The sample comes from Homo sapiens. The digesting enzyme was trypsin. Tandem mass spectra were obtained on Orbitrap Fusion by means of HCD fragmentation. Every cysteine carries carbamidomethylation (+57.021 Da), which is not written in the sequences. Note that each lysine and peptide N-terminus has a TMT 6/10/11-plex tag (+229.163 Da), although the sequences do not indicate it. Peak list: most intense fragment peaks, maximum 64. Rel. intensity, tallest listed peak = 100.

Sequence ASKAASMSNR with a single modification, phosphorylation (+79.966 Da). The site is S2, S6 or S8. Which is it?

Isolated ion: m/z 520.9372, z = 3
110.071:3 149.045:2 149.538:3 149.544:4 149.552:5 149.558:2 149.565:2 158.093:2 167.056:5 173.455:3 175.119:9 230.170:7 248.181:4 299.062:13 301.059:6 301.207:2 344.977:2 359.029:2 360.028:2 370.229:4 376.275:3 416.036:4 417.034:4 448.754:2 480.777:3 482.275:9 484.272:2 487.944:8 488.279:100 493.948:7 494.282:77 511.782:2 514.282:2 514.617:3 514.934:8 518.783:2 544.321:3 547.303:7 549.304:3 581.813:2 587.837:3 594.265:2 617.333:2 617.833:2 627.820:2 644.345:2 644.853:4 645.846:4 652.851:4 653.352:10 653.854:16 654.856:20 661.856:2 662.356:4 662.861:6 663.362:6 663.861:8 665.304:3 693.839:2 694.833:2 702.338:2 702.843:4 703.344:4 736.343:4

What is seen for y8^2 at 547.303, y6 at 665.304 and y7 at 736.343 fits S2 and does not fit S6. Modification at S2 explains y8^2 at 547.303, y6 at 665.304 and y7 at 736.343; modification at S8 does not. The modification resides on S2; written in full, AS(+79.97)KAASMSNR.

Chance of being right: 0.99
Fragment assignments: 488.279 (p-H3PO4^3), 175.119 (y1), 514.934 (p-H2O^3), 230.170 (whole tag), 547.303 (y8^2), 644.853 (b9-H3PO4^2), 370.229 (b2-H3PO4), 736.343 (y7), 665.304 (y6), 587.837 (b8-H3PO4^2), 544.321 (b7-H3PO4^2), 518.783 (b6-H2O^2), 448.754 (b4^2), 594.265 (y5), 484.272 (b5^2), 301.207 (b1), 581.813 (y9-H3PO4^2), 158.093 (y1-NH3), 627.820 (b8-H2O^2)